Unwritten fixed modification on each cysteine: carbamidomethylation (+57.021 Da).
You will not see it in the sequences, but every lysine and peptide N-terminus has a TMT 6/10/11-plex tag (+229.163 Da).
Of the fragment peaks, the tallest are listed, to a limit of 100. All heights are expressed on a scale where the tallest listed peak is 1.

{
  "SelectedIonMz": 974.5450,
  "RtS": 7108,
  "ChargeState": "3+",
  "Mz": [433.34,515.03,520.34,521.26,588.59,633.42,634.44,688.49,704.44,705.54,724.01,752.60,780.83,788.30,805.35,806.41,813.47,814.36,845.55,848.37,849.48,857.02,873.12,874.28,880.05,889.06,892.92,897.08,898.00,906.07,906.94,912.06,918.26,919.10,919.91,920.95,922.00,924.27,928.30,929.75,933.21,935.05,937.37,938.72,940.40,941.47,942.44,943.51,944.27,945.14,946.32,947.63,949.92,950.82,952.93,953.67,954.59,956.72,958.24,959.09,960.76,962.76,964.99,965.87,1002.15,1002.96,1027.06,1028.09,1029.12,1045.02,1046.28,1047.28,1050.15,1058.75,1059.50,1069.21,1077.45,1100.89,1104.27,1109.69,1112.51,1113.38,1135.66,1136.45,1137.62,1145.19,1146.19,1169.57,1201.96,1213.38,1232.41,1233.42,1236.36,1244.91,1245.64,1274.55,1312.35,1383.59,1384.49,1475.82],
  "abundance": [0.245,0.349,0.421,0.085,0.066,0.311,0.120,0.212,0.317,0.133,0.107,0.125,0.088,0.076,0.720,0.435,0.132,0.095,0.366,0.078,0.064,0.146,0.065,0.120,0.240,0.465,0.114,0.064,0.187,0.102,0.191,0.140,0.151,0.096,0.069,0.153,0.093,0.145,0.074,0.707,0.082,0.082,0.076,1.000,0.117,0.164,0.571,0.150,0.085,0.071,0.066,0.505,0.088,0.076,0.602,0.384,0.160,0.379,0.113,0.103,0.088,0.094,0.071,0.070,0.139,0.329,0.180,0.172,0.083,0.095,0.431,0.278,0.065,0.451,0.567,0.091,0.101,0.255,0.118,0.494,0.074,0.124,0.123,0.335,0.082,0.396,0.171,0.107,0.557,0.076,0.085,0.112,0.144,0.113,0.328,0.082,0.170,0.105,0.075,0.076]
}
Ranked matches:
- TKPQDM(ox)ISAGGESVAGITAISGK (95%)
Modifications: oxidation on M6
Calculated mass: 2920.6148 Da
Precursor mass error: -0.6 ppm
Explained intensity: 46%
Measured neutral mass: 2920.613 Da
Residues whose order the peaks leave open: T1-K2, Q4-D5, I7-A9, A15-G16, G22-K23
Fragment annotation: b14(2+) 938.72 | y6 805.35 | b17(2+) 1059.50 | b20(2+) 1201.96 | y18(2+) 947.63 | b18(2+) 1109.69 | b13(2+) 889.06 | y6 M+1 806.41 | y3 520.34 | b19(2+) 1145.19 | b12(2+) 845.55 | b5(2+) 515.03 | b16(2+) 1002.96 | b21(2+) 1245.64 | y5 704.44 | y4 633.42 | y2 433.34 | b13-H2O(2+) 880.05 | b2 688.49 | y5 M+1 705.54 | b10(2+) 752.60 | y4 M+1 634.44 | y17(2+) 874.28 | b9(2+) 724.01 | y20(2+) 1069.21 | b11(2+) 780.83 | y3 M+1 521.26 | y14 1475.82 | b15-H2O(2+) 964.99 | b6(2+) 588.59 | b17-H2O(2+) 1050.15

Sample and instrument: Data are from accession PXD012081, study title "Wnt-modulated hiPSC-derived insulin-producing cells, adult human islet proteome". The biological material was derived from Homo sapiens. The sample: run type: fraction series; material: hiPSC-derived pancreatic endocrine cells and adult pancreatic islets (mixed in TMT pool); extract: basic pH reversed-phase peptide fraction. Proteolysis: trypsin. Spectra were acquired by CID fragmentation; the instrument was Orbitrap Fusion. MS2 resolution: low (0.5 m/z tolerance).